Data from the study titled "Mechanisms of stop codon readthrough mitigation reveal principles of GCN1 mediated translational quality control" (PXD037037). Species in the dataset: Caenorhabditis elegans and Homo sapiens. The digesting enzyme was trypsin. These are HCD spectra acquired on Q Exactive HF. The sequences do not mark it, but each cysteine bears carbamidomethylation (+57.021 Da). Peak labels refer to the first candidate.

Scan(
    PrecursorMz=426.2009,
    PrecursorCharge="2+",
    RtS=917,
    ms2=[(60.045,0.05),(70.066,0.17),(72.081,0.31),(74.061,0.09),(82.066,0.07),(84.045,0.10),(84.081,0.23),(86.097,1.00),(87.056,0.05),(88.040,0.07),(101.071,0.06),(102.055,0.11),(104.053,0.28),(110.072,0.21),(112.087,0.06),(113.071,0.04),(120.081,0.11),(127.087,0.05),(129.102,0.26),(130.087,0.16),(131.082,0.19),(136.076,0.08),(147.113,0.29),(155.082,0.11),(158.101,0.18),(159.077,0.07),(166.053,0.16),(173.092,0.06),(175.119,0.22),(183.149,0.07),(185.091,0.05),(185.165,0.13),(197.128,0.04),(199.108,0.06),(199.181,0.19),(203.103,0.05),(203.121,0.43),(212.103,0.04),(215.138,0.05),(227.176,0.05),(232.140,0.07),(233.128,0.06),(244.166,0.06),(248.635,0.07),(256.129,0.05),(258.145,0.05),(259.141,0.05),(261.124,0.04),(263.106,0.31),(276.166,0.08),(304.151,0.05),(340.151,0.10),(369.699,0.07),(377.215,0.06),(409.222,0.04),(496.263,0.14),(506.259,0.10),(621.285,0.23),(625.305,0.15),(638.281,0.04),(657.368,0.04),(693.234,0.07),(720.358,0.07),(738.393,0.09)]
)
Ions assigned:
72.081 imm V
74.061 imm T
84.045 imm E-H2O
88.040 imm D
102.055 imm E
104.053 imm M
112.087 imm R-NH3
175.119 y1
203.121 a2
259.141 y2-NH3
276.166 y2
377.215 y3
506.259 y4
621.285 y5
720.358 y6
Putative peptide: MVDETTR (almost certain)
Chemical formula: C33H58N10O14S
Theoretical neutral mass: 850.3855 Da
From protein: Glutathione peroxidase (gpx-5, Q93204)
Organism: Caenorhabditis elegans
Measured neutral mass: 850.387 Da
Order not shown by the fragments: none